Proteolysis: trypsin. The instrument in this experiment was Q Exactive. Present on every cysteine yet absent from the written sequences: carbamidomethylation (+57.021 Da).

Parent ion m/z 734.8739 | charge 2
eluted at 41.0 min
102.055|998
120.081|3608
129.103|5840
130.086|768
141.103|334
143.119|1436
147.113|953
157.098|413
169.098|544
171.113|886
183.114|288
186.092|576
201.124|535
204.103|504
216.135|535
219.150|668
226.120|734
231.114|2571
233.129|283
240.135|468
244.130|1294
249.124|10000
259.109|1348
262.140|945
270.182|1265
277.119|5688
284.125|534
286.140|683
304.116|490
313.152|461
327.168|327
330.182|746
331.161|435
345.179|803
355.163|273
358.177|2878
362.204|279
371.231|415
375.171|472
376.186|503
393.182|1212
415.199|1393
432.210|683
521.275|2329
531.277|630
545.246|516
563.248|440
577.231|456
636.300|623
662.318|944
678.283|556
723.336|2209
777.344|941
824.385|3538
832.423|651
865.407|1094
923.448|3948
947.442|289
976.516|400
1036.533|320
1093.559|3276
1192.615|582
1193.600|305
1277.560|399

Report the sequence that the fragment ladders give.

The 2+ precursor at m/z 734.8739 corresponds to a neutral mass of 1467.733 Da.

y-ion series, C-terminus onward, starting at 19.018 (water plus a proton):
y1 147.113: +128.095 = K
y2 262.140: +115.027 = D
y3 393.182: +131.042 = M
y4 521.275: +128.093 = K
y5 636.300: +115.025 = D
y6 723.336: +87.036 = S
y7 824.385: +101.049 = T
y8 923.448: +99.063 = V
y9 1036.533: +113.085 = L/I
y10 1093.559: +57.026 = G
y11 1192.615: +99.056 = V
Beyond the last y ion, up to the whole peptide (MH+): 276.13 = perhaps E + F (order unknown)

b ions, from the N-terminus, starting at a proton (1.007):
b2 277.119: +276.112 = perhaps E + F (order unknown)
b3 376.186: +99.067 = V

Putting the steps together: {276.112}VGLVTSDKMDK. This is not a full sequence. L is written for L/I.

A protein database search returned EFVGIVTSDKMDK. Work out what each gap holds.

EF weighs 276.111, for the gap of 276.112.
The whole peptide comes to 1467.728 Da, against 1467.733 measured.

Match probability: 90%
Competing matches: EFVGLVTSDKMDK (confidence 10%)
Peak identities (first sequence): 147.113 = y1; 262.140 = y2; 393.182 = y3; 521.275 = y4; 636.300 = y5; 723.336 = y6; 824.385 = y7; 923.448 = y8; 1036.533 = y9; 1093.559 = y10; 1192.615 = y11; 277.119 = b2; 376.186 = b3; 129.103 = y1-H2O; 130.086 = y1-NH3; 244.130 = y2-H2O; 375.171 = y3-H2O; 259.109 = b2-H2O; 358.177 = b3-H2O; 415.199 = b4-H2O; 102.055 = a1; 249.124 = a2; 143.119 = internal-GI-CO; 157.098 = internal-VG; 171.113 = internal-GI; 183.114 = internal-VT-H2O; 201.124 = internal-VT; 270.182 = internal-VGI; 304.116 = internal-TSD; 313.152 = internal-SDK-H2O; 331.161 = internal-SDK; 371.231 = internal-GIVT; 432.210 = internal-TSDK; 120.081 = imm(F)